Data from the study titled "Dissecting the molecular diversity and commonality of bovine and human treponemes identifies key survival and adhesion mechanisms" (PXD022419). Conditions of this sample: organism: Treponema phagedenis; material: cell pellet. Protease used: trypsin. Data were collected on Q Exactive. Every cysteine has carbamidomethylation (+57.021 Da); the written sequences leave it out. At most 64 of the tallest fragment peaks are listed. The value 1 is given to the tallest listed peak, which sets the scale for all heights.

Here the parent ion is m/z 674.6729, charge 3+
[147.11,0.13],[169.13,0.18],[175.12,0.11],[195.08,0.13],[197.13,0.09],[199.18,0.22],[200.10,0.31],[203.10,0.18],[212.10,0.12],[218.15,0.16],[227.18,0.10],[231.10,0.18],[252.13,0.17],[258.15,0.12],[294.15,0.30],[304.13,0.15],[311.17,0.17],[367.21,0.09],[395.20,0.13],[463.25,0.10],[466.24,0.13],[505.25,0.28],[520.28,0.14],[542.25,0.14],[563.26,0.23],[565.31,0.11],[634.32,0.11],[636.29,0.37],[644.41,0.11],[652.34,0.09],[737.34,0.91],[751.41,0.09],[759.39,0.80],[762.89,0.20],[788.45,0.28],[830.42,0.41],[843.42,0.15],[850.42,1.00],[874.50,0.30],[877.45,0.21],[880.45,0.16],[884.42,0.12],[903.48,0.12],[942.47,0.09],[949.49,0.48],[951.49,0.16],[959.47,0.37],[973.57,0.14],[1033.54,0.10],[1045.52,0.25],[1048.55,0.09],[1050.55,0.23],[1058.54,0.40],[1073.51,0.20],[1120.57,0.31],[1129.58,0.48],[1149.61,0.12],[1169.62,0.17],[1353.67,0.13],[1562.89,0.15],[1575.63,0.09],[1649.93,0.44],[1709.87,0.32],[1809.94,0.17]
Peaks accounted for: y1 175.12, y4 505.25, y5 636.29, y6 737.34, y7 850.42, y8 949.49, b2 231.10, b9 1073.51, y8-H2O²⁺ 466.24, y14-NH3²⁺ 830.42, a2 203.10, a9 1045.52
Matches:
#1 TEDKKDEQVVLTMGSWR [99%]
Chemical formula: C86H140N24O30S | Explained intensity: 31% | Backbone bonds with an ion: 7 of 16 | Stretches of unproven order: T1-E2, D3-V9, G14-W16
Likely co-fragmented peptide: NPVSVAVSHAVEAPVSEEAK/3 at m/z 674.01, with y1 147.11, b2 212.10, y2 218.15, b3 311.17, y5 563.26, y7 759.39, y9 959.47, y10 1058.54, y11 1129.58, y13 1353.67, y17 1709.87